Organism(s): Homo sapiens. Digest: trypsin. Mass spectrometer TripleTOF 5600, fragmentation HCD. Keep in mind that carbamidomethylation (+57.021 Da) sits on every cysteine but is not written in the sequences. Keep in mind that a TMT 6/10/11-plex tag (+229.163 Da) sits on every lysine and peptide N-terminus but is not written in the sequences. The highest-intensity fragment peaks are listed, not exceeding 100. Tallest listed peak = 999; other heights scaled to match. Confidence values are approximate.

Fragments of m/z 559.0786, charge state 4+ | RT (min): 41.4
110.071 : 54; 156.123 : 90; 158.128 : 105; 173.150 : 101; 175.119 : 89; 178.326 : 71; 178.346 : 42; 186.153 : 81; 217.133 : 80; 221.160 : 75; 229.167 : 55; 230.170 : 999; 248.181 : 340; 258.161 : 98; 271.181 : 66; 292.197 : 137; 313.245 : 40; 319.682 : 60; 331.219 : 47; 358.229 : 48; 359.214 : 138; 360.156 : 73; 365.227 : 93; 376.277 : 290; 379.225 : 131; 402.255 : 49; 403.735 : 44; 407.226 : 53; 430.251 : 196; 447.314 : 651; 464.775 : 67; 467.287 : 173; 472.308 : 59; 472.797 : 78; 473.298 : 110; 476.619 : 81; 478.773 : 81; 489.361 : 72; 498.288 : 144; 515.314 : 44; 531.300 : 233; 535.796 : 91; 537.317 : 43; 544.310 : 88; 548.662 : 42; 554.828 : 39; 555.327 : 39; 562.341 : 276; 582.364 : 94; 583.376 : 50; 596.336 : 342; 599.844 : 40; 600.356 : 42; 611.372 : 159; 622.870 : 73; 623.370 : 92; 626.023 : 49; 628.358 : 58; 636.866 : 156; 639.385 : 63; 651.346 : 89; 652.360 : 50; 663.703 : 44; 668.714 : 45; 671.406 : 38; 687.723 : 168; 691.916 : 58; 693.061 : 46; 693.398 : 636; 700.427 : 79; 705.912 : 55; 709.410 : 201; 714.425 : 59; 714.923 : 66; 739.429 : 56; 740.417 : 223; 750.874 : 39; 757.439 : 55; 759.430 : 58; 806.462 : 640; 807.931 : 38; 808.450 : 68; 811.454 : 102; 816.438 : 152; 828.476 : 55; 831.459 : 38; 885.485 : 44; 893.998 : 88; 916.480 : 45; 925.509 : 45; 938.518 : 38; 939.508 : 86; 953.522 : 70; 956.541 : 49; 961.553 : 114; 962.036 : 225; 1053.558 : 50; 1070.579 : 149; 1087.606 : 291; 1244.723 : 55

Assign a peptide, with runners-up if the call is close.
ERIEAQNKPFDAK
Certainty: confident
Runners-up: none close

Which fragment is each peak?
[(230.170, "cleaved tag"), (258.161, "b2 2+"), (331.219, "a1"), (359.214, "b1"), (360.156, "int. PFD"), (376.277, "y1"), (379.225, "b4 2+"), (403.735, "y5 2+"), (447.314, "y2"), (472.308, "int. NK"), (476.619, "b8 3+"), (478.773, "b6 2+"), (498.288, "b2-NH3"), (515.314, "b2"), (535.796, "b7 2+"), (554.828, "parent-NH3 4+"), (562.341, "y3"), (582.364, "y6 2+"), (596.336, "b11 3+"), (611.372, "b3-NH3"), (639.385, "y7 2+"), (671.406, "int. AQNK"), (705.912, "b8-NH3 2+"), (709.410, "y4"), (714.425, "b8 2+"), (714.923, "b8 2+ 13C"), (739.429, "b4-H2O"), (740.417, "b4-NH3"), (757.439, "b4"), (806.462, "y5"), (811.454, "b5-NH3"), (828.476, "b5"), (885.485, "b11-NH3 2+"), (893.998, "b11 2+"), (939.508, "b6-NH3"), (956.541, "b6"), (1053.558, "b7-NH3"), (1070.579, "b7")]

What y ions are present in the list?
y1, y2, y3, y4, y5, y6 and y7.

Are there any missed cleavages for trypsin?
Cleavage was missed after R2, for a total of 1.

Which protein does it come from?
Myosin-4 (MYH4, Q9Y623), residues 23 to 35 (other genes whose proteins hold it: 2).